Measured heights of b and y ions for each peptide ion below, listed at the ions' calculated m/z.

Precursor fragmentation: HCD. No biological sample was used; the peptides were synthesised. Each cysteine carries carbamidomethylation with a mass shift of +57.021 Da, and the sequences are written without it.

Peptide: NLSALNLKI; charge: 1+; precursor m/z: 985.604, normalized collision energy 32
228.13 100 b2
260.20 32 y2
315.17 18 b3
386.20 59 b4
487.32 41 y4
499.29 52 b5
600.41 19 y5
613.33 40 b6
671.45 20 y6
726.41 61 b7
758.48 14 y7

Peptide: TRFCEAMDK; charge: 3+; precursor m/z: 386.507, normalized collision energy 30
147.11 100 y1
258.16 65 b2
262.14 92 y2
393.18 59 y3
405.22 29 b3
464.22 68 y4
565.26 55 b4
593.26 21 y5
694.30 36 b5
753.29 6 y6

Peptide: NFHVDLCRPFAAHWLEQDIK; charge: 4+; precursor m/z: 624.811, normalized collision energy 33
147.11 70 y1
260.20 100 y2
262.12 4 b2
375.22 12 y3
399.18 28 b3
498.25 11 b4
503.28 13 y4
521.75 4 b8++
522.59 4 b13+++
534.78 5 y8++
570.30 15 y9++
584.61 5 b14+++
622.31 4 b15+++
632.33 26 y5
679.33 17 b11++
700.02 15 y17+++
714.85 39 b12++
726.36 10 b6
727.88 4 y12++
745.41 45 y6
745.71 20 y18+++
783.38 31 b13++
931.49 36 y7
1000.00 13 y16++
1049.53 5 y17++

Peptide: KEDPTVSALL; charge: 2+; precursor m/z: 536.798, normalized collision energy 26
132.10 26 y1
245.19 23 y2
258.14 1 b2
286.14 1 b5++
316.22 1 y3
335.67 1 b6++
373.17 4 b3
379.19 6 b7++
403.26 3 y4
414.71 7 b8++
470.22 1 b4
471.25 6 b9++
502.32 1 y5
571.27 4 b5
670.34 15 b6
700.42 1 y7
757.37 11 b7
815.45 1 y8
828.41 100 b8
941.49 46 b9

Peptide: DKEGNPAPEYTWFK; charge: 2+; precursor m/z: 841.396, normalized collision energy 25
147.11 14 y1
244.13 18 b2
294.18 28 y2
373.17 21 b3
430.19 15 b4
480.26 13 y3
544.24 59 b5
581.31 13 y4
641.29 8 b6
694.81 4 b12++
712.33 31 b7
719.84 2 y12++
744.37 9 y5
768.34 5 b13++
783.88 34 y13++
938.42 6 b9
970.47 68 y7
1041.50 10 y8
1101.48 7 b10
1138.56 100 y9
1202.53 5 b11
1252.60 5 y10
1309.62 16 y11
1388.61 4 b12
1438.66 6 y12
1535.68 3 b13

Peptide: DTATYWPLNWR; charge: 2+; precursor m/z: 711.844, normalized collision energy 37
175.12 14 y1
217.08 23 b2
288.12 7 b3
343.19 2 y5++
361.20 8 y2
389.17 8 b4
475.24 6 y3
552.23 1 b5
588.33 5 y4
685.38 100 y5
738.31 1 b6
871.46 50 y6
1034.52 23 y7
1135.57 12 y8
1206.61 4 y9

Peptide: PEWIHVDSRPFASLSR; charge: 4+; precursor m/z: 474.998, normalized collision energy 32
175.12 10 y1
227.10 13 b2
262.15 3 y2
332.17 13 b5++
374.19 1 b9+++
375.24 2 y3
389.22 4 y7++
413.18 19 b3
439.21 2 b7++
457.91 40 y12+++
462.27 7 y4
467.27 2 y8++
495.60 7 y13+++
508.25 2 b13+++
510.78 100 y9++
526.27 7 b4
533.30 5 y5
557.63 8 y14+++
568.30 49 y10++
600.64 9 y15+++
617.83 55 y11++
663.32 4 b5
680.37 4 y6
686.36 58 y12++
742.90 20 y13++
761.88 2 b13++
777.43 16 y7
818.42 1 b14++
835.94 2 y14++